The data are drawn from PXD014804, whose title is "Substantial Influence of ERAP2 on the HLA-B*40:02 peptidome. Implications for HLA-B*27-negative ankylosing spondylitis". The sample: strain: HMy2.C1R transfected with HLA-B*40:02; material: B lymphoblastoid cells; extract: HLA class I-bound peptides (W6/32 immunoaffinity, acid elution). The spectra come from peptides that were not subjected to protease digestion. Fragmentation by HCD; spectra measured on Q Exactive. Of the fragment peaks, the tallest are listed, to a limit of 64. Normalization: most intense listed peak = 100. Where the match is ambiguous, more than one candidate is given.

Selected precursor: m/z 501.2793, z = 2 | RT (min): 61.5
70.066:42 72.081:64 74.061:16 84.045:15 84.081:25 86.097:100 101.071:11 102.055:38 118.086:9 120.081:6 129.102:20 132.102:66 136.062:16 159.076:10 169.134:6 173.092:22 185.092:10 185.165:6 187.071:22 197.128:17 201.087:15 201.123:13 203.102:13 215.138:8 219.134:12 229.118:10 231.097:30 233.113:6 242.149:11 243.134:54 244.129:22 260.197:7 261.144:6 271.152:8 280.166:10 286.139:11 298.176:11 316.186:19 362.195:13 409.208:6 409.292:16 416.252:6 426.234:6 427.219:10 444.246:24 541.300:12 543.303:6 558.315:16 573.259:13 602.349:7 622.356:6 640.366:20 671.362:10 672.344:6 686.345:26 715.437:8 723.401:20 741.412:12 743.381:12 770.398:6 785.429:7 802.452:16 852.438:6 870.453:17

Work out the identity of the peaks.
Imm-L/I (86.097) | y(1) (132.102) | Imm-V (72.081) | y(2)-H2O (243.134) | Imm-P (70.066) | Imm-E (102.055) | int TE (231.097) | Imm-K-NH3 (84.081) | b(4) (444.246) | b(2) (244.129) | b(6) (640.366) | b(7)-H2O (723.401) | b(8) (870.453) | int PV (197.128) | Imm-T (74.061) | y(5) (558.315) | Imm-E-H2O (84.045) | int SI (201.123) | y(3) (362.195) | int TE-CO (203.102) | b(7) (741.412) | b(5) (541.300) | int SIP (298.176) | int SIP-H2O (280.166) | b(4)-NH3 (427.219) | b(5)++ (271.152) | b(4)-H2O (426.234) | int PV-CO (169.134) | b(8)-H2O (852.438) | b(6)-H2O (622.356) | y(2) (261.144) | a(4) (416.252)

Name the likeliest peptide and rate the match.
KDSIPVTEL
Reliability: confident

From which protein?
Proteasome maturation protein (POMP, Q9Y244), residues 11 to 19.